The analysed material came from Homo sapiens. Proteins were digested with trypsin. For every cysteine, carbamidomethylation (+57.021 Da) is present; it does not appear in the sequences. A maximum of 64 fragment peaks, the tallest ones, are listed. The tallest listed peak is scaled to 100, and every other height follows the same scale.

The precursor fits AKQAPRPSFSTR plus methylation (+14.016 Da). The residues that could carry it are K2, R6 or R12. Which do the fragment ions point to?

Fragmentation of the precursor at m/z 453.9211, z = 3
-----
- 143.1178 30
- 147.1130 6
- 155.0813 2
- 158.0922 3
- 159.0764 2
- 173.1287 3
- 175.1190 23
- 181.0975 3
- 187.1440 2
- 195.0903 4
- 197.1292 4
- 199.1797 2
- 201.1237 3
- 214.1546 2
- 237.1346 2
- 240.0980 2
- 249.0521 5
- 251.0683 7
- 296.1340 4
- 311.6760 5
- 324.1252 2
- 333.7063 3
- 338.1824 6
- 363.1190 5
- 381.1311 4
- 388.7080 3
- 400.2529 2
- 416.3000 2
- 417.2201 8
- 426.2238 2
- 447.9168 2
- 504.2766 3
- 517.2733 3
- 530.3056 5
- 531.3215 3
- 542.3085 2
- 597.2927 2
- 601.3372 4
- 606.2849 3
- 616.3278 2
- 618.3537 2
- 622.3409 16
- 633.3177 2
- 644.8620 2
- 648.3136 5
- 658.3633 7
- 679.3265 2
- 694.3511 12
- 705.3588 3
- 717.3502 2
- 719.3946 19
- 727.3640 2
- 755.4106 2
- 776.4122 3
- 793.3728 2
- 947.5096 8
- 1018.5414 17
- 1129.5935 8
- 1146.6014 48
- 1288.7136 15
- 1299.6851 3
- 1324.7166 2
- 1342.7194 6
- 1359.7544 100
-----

The assignment to K2 agrees with y8 at 947.5096, y9 at 1018.5414 and y10 at 1146.6014, while the assignment to R6 does not. K2 accounts for y1 at 175.1190, y9 at 1018.5414 and y10 at 1146.6014, which R12 cannot do. The site is K2: AK[+14.0157]QAPRPSFSTR.

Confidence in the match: 90%
Peak annotations: 158.0922 y1-NH3 | 175.1190 y1 | 197.1292 b2-NH3 | 214.1546 b2 | 333.7063 b6++ | 417.2201 y7-NH3++ | 447.9168 prec-H2O+++ | 644.8620 y11++ | 694.3511 y6 | 947.5096 y8 | 1018.5414 y9 | 1146.6014 y10 | 1288.7136 y11 | 1359.7544 prec